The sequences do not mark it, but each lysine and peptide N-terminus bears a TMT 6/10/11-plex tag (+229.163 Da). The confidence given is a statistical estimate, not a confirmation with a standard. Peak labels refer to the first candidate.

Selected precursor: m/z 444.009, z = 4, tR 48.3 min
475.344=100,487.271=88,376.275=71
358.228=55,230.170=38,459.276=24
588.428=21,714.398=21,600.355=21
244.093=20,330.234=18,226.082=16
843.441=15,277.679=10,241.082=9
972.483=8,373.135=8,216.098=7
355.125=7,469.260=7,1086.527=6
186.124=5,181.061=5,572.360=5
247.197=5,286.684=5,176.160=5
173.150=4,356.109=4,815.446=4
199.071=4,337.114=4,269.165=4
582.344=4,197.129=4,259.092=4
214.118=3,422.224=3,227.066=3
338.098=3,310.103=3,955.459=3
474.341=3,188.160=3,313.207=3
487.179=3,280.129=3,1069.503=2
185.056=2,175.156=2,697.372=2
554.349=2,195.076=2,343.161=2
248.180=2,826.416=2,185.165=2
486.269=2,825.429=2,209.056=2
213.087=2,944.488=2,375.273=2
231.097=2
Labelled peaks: {"y2": 475.344, "b2": 487.271, "y1": 376.275, "b1": 358.228, "whole tag": 230.170, "a2": 459.276, "y3": 588.428, "b4": 714.398, "b3": 600.355, "int(NE)": 244.093, "a1": 330.234, "int(NE-H2O)": 226.082, "b5": 843.441, "int(EE-H2O)": 241.082, "b6": 972.483, "int(NEE)": 373.135, "int(NE-CO)": 216.098, "int(NEE-H2O)": 355.125, "b2-H2O": 469.260, "b7": 1086.527, "int(NV-CO)": 186.124, "a3": 572.360, "a5": 815.446, "b3-H2O": 582.344, "int(EE)": 259.092, "int(NV)": 214.118, "b6-NH3": 955.459, "int(NEEN)": 487.179, "b7-NH3": 1069.503, "b4-NH3": 697.372, "int(ENV)": 343.161, "b5-NH3": 826.416, "b5-H2O": 825.429, "a6": 944.488, "int(EE-CO)": 231.097}
Candidates: {"QEINEENVIVK": 0.99}
Theoretical neutral mass: 1772.0086 Da
Share of listed intensity explained: 86%
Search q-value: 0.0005
Neutral mass: 1772.007 Da

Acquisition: The sample originates from Lathyrus oleraceus subsp. oleraceus. Conditions of this sample: material: seed protein isolate. The proteins underwent trypsin digestion. Spectra were acquired by HCD fragmentation; the instrument was Q Exactive.